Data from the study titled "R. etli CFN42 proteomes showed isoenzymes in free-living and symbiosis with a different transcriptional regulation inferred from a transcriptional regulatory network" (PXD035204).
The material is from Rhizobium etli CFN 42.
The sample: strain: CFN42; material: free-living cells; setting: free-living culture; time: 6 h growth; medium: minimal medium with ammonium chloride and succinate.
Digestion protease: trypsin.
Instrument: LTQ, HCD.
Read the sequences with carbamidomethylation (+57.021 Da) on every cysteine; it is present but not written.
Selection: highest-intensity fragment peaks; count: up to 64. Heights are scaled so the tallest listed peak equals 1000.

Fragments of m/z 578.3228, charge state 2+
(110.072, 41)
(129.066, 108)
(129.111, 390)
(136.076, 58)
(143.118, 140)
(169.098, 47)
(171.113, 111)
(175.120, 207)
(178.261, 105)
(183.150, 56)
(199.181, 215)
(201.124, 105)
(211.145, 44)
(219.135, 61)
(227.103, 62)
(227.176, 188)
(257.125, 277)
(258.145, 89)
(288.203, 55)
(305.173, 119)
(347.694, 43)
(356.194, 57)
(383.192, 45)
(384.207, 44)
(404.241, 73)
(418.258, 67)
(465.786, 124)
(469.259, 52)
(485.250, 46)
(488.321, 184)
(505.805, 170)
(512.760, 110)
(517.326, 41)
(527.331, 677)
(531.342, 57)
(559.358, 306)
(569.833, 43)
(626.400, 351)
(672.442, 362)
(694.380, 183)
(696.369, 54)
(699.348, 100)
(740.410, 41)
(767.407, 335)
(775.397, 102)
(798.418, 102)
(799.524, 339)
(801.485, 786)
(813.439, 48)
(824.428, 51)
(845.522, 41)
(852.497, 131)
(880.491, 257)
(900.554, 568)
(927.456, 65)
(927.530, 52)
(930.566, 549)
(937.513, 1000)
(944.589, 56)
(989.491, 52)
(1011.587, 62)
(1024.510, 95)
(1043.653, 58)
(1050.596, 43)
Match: DLDRPVAIGLS
Assignment confidence: very high, 99%
Modifications: none
Elemental formula: C50H86N14O17
Theoretical neutral mass: 1154.6295 Da
Precursor mass error: +1.3 ppm
Protein match: Transcriptional regulator protein, AsnC/GntR family (RHE_PC00043, Q2K186)
Protein positions: 224-234
Neutral mass: 1154.631 Da
Order not shown by the fragments: D1-L2, D3-V6
Labelled peaks: 201.124 -> a2 | 219.135 -> y2 | 258.145 -> y3-H2O | 384.207 -> b7^2+ | 469.259 -> b9^2+ | 696.369 -> b6 | 767.407 -> b7 | 852.497 -> a8 | 880.491 -> b8 | 927.530 -> y9 | 937.513 -> b9 | 1050.596 -> b10
Probably mixed in: GAQVELASLIR, charge 2, m/z 578.84; its peaks: 129.066 -> b2 | 175.120 -> y1 | 257.125 -> b3 | 288.203 -> y2 | 356.194 -> b4 | 488.321 -> y4 | 559.358 -> y5 | 672.442 -> y6 | 801.485 -> y7 | 900.554 -> y8